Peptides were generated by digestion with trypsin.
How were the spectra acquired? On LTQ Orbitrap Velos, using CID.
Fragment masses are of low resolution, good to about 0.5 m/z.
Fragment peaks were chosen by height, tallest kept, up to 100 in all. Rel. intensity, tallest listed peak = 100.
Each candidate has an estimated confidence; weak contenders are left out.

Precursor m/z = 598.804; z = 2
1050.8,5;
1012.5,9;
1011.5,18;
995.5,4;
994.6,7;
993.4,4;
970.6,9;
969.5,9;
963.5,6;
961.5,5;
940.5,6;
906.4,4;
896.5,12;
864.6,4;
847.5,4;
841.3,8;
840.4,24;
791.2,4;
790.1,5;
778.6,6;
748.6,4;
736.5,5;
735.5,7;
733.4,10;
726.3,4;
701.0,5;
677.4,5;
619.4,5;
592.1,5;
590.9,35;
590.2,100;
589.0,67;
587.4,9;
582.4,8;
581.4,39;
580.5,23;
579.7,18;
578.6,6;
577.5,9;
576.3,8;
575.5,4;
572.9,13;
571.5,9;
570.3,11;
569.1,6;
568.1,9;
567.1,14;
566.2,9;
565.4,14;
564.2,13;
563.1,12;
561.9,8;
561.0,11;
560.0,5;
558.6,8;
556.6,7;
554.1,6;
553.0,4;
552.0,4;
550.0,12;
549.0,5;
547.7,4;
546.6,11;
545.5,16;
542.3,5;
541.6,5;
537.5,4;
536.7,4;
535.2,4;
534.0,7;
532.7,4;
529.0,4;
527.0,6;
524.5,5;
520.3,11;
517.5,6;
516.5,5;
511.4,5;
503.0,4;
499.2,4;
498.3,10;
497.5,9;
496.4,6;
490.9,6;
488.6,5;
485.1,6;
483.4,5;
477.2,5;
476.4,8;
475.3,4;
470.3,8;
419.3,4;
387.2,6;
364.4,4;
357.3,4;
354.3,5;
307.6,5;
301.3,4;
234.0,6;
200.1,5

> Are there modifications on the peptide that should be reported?
Modifications to report: none.

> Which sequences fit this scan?
* GKDYNVTANSK - 99%

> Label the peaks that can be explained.
234.0 y2, 419.3 y4, 520.3 y5, 619.4 y6, 733.4 y7, 896.5 y8, 1011.5 y9, 570.3 y10^2, 301.3 b3, 677.4 b6, 963.5 b9, 993.4 y9-H2O, 590.2 p-H2O^2, 1012.5 y9 isotope

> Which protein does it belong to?
L-lactate dehydrogenase A chain (LDHA, P00338), residues 80 to 90.

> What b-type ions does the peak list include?
b3, b6 and b9.